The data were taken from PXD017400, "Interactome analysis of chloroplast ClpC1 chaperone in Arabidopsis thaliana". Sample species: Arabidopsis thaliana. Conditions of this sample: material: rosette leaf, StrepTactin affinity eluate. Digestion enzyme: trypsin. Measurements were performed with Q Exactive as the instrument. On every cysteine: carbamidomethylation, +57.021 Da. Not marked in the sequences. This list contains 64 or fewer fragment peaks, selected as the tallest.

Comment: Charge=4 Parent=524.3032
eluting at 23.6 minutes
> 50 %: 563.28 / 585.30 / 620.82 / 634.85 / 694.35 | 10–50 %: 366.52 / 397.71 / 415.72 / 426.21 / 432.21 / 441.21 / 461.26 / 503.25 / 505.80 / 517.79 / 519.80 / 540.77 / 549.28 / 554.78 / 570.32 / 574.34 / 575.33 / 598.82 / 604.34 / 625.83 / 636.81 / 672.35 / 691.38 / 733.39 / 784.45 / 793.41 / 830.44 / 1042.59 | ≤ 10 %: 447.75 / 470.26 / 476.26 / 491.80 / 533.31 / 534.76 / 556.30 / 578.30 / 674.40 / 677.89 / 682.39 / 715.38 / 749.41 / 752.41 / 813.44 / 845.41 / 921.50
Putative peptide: QHVIIPNHILVPEAERTK
Estimated confidence: probable, 90%
Runners-up: none close
Chemical formula: C94H156N28O26
Calculated monoisotopic mass: 2093.1746 Da
Precursor mass error: +4.4 ppm
Bonds covered: 7 of 17
Neutral mass: 2093.184 Da
Order not fixed by the main ion series: Q1-I5, P6-H8, L10-V11, E15-K18
Identified fragments: 830.44 = y7; 415.72 = y7++; 461.26 = b4-NH3; 604.34 = y5; 574.34 = b5-NH3; 733.39 = y6; 1042.59 = y9; 519.80 = p-H2O++++; 575.33 = int. PNHIL; 784.45 = b7-H2O; 533.31 = y4; 752.41 = y13++; 674.40 = int. PNHILV; 470.26 = b8++; 715.38 = y6-H2O